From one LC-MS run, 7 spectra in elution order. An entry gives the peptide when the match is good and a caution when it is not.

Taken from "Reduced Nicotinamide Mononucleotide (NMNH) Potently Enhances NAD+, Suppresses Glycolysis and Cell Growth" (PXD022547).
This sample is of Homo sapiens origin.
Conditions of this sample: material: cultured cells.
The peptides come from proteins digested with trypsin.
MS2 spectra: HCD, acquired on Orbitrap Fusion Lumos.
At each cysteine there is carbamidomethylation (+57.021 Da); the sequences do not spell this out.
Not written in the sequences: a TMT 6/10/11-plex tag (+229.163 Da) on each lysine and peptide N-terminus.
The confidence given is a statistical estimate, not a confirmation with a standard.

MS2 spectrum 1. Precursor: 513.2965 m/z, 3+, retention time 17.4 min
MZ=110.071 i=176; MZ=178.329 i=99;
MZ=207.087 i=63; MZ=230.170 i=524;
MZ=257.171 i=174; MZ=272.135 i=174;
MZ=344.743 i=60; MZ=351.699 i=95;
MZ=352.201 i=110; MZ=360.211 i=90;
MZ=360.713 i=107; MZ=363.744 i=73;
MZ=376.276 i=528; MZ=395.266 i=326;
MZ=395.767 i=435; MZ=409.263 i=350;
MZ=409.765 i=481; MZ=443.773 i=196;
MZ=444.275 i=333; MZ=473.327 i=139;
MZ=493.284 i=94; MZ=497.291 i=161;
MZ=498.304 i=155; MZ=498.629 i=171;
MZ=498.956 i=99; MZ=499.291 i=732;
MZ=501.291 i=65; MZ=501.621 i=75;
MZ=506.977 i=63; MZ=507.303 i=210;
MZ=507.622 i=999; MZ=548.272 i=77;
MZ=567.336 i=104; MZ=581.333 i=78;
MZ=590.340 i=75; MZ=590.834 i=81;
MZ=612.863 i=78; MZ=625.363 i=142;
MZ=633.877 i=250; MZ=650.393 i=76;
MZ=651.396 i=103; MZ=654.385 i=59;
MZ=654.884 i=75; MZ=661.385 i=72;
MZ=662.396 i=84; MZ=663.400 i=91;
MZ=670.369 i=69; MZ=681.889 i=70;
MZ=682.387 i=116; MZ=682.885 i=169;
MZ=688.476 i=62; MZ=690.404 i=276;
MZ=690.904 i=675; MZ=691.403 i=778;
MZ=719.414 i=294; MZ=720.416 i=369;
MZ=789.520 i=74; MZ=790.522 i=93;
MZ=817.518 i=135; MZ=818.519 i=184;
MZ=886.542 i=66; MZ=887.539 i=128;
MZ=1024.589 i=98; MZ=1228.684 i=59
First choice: no confident match

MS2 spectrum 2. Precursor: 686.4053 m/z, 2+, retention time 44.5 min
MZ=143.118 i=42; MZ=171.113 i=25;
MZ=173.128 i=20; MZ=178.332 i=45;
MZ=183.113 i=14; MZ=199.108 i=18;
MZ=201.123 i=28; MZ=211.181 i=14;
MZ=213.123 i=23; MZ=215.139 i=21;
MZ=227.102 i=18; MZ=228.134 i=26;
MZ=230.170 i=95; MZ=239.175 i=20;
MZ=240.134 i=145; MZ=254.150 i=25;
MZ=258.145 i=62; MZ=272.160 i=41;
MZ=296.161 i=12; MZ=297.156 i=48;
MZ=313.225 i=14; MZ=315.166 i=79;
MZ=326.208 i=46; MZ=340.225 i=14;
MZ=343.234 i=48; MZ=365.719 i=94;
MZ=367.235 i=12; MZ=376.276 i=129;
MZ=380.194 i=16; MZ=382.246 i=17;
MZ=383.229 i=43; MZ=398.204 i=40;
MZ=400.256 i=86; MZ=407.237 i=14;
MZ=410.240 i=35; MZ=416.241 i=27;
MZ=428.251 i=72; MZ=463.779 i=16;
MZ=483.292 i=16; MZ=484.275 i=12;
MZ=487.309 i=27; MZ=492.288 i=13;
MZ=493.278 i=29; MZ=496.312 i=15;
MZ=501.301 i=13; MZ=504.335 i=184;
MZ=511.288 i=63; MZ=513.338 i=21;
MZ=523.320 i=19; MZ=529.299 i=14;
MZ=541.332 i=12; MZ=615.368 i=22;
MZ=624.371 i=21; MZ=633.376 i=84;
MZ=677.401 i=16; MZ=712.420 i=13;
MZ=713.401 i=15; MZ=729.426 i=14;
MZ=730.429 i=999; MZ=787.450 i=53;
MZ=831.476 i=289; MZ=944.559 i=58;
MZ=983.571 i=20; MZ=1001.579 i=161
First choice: unassigned

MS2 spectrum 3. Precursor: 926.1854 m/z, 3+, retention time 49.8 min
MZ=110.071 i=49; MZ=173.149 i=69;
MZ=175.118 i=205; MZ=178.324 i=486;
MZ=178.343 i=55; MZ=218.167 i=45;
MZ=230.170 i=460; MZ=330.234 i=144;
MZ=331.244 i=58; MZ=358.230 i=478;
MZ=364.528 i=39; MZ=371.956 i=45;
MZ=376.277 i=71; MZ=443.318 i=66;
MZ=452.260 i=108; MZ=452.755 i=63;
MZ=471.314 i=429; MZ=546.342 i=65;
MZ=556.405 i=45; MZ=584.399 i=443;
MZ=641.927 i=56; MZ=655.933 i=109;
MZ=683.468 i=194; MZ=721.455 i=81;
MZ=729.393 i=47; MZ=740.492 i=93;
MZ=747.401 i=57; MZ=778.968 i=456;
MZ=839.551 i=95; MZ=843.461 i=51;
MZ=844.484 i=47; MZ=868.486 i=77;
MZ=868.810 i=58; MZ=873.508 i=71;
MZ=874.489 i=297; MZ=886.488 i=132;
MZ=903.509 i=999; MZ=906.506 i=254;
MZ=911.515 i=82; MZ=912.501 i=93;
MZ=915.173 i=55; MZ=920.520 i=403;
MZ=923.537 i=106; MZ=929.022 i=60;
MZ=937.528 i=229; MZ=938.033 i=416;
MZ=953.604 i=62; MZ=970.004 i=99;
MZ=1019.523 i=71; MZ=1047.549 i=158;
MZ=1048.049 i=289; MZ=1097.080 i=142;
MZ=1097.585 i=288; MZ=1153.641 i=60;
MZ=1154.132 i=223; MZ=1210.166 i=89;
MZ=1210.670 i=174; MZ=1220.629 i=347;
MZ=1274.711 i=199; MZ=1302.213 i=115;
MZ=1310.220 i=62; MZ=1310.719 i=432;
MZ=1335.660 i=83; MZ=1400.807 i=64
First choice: not identified

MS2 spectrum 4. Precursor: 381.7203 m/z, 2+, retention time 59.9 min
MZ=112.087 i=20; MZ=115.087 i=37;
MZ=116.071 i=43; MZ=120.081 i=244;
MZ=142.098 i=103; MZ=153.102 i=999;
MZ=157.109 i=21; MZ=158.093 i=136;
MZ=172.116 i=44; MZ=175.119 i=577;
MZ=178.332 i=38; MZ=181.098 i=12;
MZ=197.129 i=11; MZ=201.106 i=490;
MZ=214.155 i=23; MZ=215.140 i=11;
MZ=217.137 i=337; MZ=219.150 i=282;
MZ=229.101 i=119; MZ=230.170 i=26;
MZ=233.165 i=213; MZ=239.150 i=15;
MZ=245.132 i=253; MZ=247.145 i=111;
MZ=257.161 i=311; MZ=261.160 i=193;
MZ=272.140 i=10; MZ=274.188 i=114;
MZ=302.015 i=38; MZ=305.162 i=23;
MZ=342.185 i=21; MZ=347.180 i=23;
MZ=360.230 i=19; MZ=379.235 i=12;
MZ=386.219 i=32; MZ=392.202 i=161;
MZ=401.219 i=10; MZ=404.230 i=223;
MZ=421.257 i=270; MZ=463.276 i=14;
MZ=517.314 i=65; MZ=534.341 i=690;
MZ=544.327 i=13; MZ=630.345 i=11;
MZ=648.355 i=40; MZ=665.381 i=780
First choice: no reliable match

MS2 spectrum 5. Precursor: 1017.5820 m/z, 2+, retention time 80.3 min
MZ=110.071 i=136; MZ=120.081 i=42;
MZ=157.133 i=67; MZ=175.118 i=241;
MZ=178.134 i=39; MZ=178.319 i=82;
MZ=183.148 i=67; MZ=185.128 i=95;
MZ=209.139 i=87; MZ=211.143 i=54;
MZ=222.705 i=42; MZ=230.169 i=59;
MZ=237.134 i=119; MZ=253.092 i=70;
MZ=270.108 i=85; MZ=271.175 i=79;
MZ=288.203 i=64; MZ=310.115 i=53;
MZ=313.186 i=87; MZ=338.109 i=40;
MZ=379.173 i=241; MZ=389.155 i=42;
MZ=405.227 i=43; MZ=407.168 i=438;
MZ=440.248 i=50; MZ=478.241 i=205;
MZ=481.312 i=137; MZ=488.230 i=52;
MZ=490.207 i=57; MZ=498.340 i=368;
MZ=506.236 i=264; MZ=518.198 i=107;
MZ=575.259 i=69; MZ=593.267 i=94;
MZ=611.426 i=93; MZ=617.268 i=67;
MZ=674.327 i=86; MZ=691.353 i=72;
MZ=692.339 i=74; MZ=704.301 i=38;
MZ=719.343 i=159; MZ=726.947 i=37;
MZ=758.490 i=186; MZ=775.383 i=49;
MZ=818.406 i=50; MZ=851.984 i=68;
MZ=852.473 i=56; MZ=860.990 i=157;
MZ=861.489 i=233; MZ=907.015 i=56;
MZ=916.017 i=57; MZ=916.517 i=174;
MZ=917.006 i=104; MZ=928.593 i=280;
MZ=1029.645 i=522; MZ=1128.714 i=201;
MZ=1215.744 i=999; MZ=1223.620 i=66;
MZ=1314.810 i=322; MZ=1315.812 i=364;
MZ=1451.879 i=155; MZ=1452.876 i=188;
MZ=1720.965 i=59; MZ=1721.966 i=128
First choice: unidentified

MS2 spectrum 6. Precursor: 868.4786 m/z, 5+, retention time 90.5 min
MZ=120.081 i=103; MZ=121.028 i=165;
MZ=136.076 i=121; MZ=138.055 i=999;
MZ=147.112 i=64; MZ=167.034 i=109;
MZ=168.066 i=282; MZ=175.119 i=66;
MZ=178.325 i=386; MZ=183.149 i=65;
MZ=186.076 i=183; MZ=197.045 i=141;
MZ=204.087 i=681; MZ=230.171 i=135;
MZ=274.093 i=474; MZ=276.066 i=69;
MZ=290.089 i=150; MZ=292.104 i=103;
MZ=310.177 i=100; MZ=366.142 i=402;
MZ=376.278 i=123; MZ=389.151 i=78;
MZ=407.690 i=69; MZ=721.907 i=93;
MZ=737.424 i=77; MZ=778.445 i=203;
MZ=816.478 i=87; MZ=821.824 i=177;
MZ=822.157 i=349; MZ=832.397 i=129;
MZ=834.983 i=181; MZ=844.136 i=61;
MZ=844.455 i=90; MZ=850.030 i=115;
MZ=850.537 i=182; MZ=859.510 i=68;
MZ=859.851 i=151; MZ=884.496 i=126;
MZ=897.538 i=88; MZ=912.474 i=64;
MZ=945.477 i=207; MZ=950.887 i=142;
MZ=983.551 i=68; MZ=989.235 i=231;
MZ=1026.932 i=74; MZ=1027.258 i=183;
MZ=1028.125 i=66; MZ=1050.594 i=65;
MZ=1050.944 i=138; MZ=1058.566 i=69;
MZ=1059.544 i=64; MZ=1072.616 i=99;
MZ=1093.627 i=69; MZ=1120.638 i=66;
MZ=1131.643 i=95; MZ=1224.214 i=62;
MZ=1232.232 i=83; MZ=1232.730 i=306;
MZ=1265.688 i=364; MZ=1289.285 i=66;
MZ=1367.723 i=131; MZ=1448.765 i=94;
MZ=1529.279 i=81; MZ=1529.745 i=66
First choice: none found

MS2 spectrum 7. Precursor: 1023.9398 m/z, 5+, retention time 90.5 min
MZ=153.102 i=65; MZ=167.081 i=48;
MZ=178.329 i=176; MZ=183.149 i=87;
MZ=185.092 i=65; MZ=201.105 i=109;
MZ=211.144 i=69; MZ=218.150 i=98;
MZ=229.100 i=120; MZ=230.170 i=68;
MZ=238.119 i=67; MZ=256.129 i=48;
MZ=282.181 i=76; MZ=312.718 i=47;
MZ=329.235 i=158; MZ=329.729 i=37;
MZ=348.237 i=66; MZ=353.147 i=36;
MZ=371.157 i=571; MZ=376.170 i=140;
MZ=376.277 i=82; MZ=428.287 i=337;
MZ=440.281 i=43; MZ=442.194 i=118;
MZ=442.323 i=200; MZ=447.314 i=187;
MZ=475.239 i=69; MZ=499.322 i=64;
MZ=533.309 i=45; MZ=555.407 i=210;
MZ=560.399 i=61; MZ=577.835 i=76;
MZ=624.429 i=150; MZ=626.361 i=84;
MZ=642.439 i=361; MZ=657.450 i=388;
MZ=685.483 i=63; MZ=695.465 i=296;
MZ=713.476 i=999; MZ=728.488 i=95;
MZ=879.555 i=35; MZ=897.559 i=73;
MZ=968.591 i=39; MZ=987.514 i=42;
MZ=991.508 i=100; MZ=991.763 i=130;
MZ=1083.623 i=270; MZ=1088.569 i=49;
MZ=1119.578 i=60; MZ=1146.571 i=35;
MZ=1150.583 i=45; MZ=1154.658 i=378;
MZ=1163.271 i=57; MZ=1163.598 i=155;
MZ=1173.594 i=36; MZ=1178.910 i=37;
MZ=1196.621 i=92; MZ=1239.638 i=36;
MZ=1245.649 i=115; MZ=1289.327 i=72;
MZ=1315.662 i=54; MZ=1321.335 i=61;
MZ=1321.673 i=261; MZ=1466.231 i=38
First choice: no reliable match